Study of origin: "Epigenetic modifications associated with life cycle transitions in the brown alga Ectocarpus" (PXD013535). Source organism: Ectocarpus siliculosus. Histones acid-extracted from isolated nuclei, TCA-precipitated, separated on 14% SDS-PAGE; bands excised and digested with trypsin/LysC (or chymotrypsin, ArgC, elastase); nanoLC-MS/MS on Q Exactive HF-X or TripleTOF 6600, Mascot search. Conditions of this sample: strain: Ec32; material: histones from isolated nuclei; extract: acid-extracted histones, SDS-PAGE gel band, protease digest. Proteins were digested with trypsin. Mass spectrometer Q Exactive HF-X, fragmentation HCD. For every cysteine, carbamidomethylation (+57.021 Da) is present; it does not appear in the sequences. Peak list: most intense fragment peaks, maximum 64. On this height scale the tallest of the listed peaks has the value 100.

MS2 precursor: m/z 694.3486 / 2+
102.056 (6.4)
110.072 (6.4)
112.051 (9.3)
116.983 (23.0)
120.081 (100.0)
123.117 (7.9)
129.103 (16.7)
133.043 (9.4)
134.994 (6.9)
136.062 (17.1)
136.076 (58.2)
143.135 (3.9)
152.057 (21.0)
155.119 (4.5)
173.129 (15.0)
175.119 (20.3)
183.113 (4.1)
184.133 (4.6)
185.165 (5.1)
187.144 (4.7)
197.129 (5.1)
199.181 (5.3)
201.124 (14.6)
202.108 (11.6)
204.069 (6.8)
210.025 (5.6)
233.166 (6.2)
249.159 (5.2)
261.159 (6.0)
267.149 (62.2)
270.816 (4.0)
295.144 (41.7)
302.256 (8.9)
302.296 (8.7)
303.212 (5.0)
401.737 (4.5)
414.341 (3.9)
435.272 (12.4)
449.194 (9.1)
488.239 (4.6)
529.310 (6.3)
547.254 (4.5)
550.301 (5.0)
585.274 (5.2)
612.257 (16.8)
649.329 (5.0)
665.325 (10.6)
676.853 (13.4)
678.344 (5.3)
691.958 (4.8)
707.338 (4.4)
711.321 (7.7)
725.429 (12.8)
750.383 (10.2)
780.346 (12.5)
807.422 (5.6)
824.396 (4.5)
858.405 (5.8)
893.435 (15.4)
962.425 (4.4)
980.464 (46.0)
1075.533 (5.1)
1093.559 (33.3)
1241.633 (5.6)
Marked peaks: y1 +R at 175.119 | y3 +IF at 435.272 | y4 +D at 550.301 | y5 +D at 665.325 | y6 +D at 780.346 | y7 +L at 893.435 | y8 +S at 980.464 | y9 +L at 1093.559 | b2 +FF at 295.144 | y9-H2O at 1075.533 | a2 at 267.149 | internal-LS-CO at 173.129 | internal-LS-H2O at 183.113 | internal-LS at 201.124 | internal-FL-CO at 233.166 | internal-FL at 261.159 | immonium F at 120.081
Candidates, best first:
1. FFLSLDDDIFR (confidence 99%)
Mods: none | Calculated monoisotopic mass: 1386.6820 Da | Share of listed intensity explained: 50% | Bonds covered: 8 of 10 | From protein: Protein translocase subunit SecA (SecA, D8LR85) | Position in protein: 674-684 | Protein's organism: Ectocarpus siliculosus | Measured neutral mass: 1386.683 Da